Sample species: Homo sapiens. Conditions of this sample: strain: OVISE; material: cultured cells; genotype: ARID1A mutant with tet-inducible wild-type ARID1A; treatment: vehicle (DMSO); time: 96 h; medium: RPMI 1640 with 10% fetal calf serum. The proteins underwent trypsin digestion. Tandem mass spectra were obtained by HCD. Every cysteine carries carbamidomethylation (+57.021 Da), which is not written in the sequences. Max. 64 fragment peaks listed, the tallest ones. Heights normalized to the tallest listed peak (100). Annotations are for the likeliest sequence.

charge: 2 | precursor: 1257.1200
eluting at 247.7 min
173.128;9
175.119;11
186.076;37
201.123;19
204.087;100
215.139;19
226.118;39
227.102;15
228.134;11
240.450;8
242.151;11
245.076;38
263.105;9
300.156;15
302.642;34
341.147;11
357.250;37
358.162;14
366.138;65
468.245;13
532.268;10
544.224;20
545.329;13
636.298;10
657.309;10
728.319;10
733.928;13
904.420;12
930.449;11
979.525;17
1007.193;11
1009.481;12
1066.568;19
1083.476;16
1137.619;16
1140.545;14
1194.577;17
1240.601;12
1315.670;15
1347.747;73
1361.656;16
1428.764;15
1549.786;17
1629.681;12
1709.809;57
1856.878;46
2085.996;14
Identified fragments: b2 (245.08); int(LAD) (300.16); y3 (357.25); b3 (358.16); b5 (544.22); y5 (545.33); b6 (657.31); y10 (1066.57); y11 (1137.62); y13 (1347.75); y15 (1549.79); y16 (1709.81); y17 (1856.88)
Peptide: DELADLFCDSPLASSFSLSTPLK (prob. 0.99)
PTMs: only the fixed ones; Elemental formula: C111H173N25O39S; Calculated monoisotopic mass: 2512.2043 Da; Mass error: +8.4 ppm; Cleavages seen: 11 of 22; Stretches of unproven order: D1-E2, A4-D5, D9-S10, P11-L12, S14-L18, S19-T20, P21-K23